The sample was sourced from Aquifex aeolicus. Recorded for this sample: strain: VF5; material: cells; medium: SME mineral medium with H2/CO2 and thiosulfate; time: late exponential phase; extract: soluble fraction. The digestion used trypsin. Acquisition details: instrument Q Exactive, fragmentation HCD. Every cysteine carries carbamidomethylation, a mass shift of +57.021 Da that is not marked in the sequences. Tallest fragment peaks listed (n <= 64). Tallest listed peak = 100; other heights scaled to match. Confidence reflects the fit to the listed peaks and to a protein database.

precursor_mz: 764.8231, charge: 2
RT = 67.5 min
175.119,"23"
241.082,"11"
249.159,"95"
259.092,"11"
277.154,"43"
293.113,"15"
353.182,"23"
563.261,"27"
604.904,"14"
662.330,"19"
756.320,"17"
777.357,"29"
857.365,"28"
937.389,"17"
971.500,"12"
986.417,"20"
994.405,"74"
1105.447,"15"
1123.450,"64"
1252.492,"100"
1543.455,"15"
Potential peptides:
1. LYEEGCDVECVR [0.99]
Mods: only the fixed ones
Theoretical neutral mass: 1527.6334 Da
Intensity explained: 81%
Bond coverage: 8 of 11
Organism: Aquifex aeolicus
Measured neutral mass: 1527.632 Da
Residues the ladder does not order: L1-Y2, E9-V11
Marked peaks: y_1 175.119, internal EE-H2O 241.082, a_2 249.159, internal EE 259.092, b_2 277.154, internal YE 293.113, y_4 563.261, y_5 662.330, y_6 777.357, y_7 937.389, y_8 994.405, y_9-H2O 1105.447, y_9 1123.450, y_10 1252.492